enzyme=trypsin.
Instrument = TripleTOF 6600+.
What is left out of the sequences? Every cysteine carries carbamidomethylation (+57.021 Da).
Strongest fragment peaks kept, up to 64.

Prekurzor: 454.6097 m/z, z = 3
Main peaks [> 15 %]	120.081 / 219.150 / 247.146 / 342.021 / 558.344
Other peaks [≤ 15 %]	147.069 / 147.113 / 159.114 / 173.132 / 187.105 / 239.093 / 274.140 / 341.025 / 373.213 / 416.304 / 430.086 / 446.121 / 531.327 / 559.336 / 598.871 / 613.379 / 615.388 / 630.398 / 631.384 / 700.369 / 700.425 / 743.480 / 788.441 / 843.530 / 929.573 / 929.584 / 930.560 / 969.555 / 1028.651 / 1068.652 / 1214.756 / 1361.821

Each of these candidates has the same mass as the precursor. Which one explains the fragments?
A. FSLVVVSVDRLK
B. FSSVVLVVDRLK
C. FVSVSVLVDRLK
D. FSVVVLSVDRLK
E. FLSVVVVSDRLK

Candidate C.

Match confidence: near certain
Peak identities: y1 147.113, y3 416.304, y4 531.327, y5 630.398, y6 743.480, y8 929.573, y9 1028.651, y10++ 558.344, y11 1214.756, b2 247.146, y11-H2O++ 598.871, a2 219.150, p 1361.821, internal SVS 274.140, imm F 120.081